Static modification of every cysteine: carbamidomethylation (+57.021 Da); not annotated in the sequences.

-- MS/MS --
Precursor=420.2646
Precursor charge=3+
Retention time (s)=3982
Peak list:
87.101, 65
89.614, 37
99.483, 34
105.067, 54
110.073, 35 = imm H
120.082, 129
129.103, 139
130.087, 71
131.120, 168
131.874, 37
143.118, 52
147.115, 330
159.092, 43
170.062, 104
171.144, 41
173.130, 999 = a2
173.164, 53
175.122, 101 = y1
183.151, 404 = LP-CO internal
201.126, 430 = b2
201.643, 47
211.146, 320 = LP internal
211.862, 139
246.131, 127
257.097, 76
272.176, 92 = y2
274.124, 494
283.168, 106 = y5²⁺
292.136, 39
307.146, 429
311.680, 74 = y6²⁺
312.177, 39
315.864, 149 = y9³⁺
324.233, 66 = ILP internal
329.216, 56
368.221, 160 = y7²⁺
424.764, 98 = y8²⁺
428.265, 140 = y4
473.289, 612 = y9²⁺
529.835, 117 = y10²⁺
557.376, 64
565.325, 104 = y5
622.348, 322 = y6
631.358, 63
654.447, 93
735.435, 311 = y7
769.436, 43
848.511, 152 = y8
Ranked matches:
1. SILPLLGHGVPR [0.99]
PTMs: none; Theoretical neutral mass: 1257.7557 Da; Explained intensity: 61%; From protein: WW domain-binding protein 11 (WBP11, Q9Y2W2); Protein positions: 181-192; Taxon: Homo sapiens; Specificity: one end was not made by the enzyme

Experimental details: The sample comes from Homo sapiens. Urea lysis, FASP trypsin digestion; nanoLC (EASY nLC 1200, 30 cm C18, 150 min gradient) on Q Exactive HF-X, data-dependent acquisition, HCD top 60. Enzyme: trypsin. Acquired with HCD fragmentation.